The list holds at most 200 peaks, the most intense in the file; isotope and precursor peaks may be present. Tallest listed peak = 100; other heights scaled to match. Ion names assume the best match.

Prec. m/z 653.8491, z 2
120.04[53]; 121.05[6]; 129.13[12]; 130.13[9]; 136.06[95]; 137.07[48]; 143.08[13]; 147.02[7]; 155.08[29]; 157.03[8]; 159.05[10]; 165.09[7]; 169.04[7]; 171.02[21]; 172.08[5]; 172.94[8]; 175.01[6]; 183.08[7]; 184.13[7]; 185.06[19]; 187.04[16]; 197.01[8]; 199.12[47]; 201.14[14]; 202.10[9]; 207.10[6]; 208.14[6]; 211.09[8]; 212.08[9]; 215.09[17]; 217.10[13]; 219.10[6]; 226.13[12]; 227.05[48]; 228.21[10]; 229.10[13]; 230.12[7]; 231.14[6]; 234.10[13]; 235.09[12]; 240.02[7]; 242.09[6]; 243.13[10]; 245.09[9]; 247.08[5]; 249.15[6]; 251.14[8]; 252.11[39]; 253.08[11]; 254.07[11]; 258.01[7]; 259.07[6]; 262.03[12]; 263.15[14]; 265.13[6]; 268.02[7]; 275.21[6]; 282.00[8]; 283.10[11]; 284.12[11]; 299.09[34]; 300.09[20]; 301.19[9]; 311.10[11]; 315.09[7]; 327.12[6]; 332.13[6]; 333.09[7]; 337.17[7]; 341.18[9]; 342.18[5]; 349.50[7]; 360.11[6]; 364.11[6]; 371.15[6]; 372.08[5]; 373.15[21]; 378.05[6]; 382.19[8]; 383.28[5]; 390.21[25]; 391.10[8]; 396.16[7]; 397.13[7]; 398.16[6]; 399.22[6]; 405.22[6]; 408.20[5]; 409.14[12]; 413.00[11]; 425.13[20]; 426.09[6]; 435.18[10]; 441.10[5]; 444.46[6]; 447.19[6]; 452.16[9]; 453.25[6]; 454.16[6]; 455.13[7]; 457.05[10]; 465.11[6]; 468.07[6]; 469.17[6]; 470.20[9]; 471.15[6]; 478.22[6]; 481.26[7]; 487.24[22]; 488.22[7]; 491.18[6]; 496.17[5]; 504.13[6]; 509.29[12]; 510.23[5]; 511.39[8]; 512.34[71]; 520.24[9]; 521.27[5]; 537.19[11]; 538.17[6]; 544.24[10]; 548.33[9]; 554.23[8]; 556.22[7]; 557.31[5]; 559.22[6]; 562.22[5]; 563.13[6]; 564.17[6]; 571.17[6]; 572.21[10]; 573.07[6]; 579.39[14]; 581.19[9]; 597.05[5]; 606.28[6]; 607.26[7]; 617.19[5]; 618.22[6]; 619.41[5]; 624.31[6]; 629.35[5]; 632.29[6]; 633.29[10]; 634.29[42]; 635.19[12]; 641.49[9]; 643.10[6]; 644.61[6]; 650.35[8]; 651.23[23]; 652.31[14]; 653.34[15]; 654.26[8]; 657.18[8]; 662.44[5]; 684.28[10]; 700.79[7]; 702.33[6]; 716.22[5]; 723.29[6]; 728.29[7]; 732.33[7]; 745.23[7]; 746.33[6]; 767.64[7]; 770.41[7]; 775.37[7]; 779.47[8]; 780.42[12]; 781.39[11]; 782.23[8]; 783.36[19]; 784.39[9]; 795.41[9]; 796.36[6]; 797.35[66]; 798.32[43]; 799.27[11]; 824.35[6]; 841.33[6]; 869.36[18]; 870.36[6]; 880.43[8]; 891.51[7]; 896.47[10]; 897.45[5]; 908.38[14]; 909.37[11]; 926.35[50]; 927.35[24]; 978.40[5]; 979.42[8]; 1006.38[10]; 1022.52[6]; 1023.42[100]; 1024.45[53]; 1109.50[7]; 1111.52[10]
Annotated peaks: immonium F at 120.04 | immonium Y at 136.06 | a2 at 143.08 | y1 at 155.08 | b2 at 171.02 | y2-H2O at 208.14 | y2 at 226.13 | b3 at 284.12 | y3 at 373.15 | y4-H2O at 469.17 | y4-NH3 at 470.20 | y4 at 487.24 | y4 isotope at 488.22 | y8++ at 512.34 | y5 at 634.29 | y5 isotope at 635.19 | y6 at 797.35 | y6 isotope at 798.32 | y7-H2O at 908.38 | y7 at 926.35 | y7 isotope at 927.35 | y8-NH3 at 1006.38 | y8 at 1023.42 | y8 isotope at 1024.45
Proposed sequence: LGIPEYFNFAK(+8.01)
Match confidence: 0.99
Competing matches: none
Formula: C58[13C]6H91N11[15N]2O16 | Intensity explained: 33% | Bond coverage: 9 of 10 | Precursor neutral mass: 1305.684 Da | Residues the ladder does not order: L1-G2

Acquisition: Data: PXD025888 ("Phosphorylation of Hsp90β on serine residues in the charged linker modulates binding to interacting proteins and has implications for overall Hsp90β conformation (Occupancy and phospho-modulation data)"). The sample was obtained from Homo sapiens. The peptides were measured on Orbitrap Fusion. Fragment tolerance: 0.5 m/z.